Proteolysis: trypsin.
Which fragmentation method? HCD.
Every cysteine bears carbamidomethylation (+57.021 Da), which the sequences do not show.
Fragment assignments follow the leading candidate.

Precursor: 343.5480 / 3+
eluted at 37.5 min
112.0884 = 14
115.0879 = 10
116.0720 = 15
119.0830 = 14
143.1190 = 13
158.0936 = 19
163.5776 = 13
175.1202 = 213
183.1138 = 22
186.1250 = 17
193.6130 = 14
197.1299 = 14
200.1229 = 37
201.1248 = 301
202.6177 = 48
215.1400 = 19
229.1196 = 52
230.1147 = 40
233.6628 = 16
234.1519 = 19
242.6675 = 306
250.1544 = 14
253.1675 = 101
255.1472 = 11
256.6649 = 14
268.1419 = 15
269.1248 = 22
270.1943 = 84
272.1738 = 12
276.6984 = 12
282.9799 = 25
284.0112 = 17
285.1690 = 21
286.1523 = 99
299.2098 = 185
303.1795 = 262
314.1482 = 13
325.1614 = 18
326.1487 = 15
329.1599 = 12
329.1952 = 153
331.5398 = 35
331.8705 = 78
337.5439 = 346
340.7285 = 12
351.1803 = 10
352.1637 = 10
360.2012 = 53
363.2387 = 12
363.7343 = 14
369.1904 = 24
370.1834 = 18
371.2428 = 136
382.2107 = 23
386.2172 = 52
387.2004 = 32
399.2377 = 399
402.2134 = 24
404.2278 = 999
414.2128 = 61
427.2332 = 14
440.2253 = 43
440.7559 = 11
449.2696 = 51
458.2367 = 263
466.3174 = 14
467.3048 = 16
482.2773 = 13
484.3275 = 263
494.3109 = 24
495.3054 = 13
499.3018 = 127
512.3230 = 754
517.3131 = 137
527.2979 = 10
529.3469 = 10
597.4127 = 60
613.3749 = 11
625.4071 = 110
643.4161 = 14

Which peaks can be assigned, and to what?
y1 at 175.1202; y2 at 303.1795; y3 at 404.2278; y3++ at 202.6177; y4 at 517.3131; b2 at 270.1943; b3 at 399.2377; b3++ at 200.1229; b4 at 512.3230; b4++ at 256.6649; b5 at 625.4071; b6++ at 363.7343; y1-NH3 at 158.0936; y2-H2O at 285.1690; y2-NH3 at 286.1523; y3-H2O at 386.2172; y3-NH3 at 387.2004; y3-H2O++ at 193.6130; y4-H2O at 499.3018; y4-H2O++ at 250.1544; y5-NH3 at 613.3749; y7-H2O++ at 449.2696; b2-NH3 at 253.1675; b3-NH3 at 382.2107; b4-H2O at 494.3109; a3 at 371.2428; a4 at 484.3275; a5 at 597.4127; prec-H2O+++ at 337.5439; internal LT-H2O at 197.1299; internal LT at 215.1400; internal TQ at 230.1147; imm R-NH3 at 112.0884

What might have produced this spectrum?
* LRELLTQR	confident